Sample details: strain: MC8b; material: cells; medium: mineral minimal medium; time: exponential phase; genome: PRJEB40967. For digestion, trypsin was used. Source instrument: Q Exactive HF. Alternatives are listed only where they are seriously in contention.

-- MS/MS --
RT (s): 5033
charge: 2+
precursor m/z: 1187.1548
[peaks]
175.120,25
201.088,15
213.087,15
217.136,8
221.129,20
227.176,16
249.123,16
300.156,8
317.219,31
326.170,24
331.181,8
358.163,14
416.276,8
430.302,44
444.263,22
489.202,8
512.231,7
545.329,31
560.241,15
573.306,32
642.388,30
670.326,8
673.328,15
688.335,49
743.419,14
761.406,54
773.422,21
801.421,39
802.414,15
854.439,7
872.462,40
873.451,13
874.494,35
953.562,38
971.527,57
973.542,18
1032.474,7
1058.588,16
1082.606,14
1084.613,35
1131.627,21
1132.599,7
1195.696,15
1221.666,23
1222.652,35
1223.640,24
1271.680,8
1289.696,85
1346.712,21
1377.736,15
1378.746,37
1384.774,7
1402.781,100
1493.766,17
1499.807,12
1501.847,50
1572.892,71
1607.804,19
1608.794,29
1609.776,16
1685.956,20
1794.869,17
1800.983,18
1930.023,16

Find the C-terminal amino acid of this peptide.
K = lysine.

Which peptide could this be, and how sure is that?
{"KAMLEDIAVLTGGTVISEDLGIK": "99%"}

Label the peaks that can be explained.
300.156 internal-DIA; 317.219 y(3); 331.181 b(3); 358.163 internal-LED; 430.302 y(4); 444.263 b(4); 489.202 internal-MLED; 545.329 y(5); 573.306 b(5); 670.326 b(6)-H2O; 688.335 b(6); 761.406 y(7); 773.422 a(7); 801.421 b(7); 854.439 b(8)-H2O; 872.462 b(8); 874.494 y(8); 971.527 b(9); 973.542 y(9); 1084.613 b(10); 1131.627 y(11); 1271.680 y(13)-H2O; 1289.696 y(13); 1384.774 y(14)-H2O; 1402.781 y(14); 1499.807 b(15); 1501.847 y(15); 1572.892 y(16); 1685.956 y(17); 1800.983 y(18); 1930.023 y(19)

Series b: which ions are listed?
b3, b4, b5, b6, b7, b8, b9, b10 and b15.

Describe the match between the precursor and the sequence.
m/z (calc) = 1187.1509; error = +3.3 ppm.

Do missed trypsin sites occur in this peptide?
Missed after K1; count 1.

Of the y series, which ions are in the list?
y3, y4, y5, y7, y8, y9, y11, y13, y14, y15, y16, y17, y18 and y19.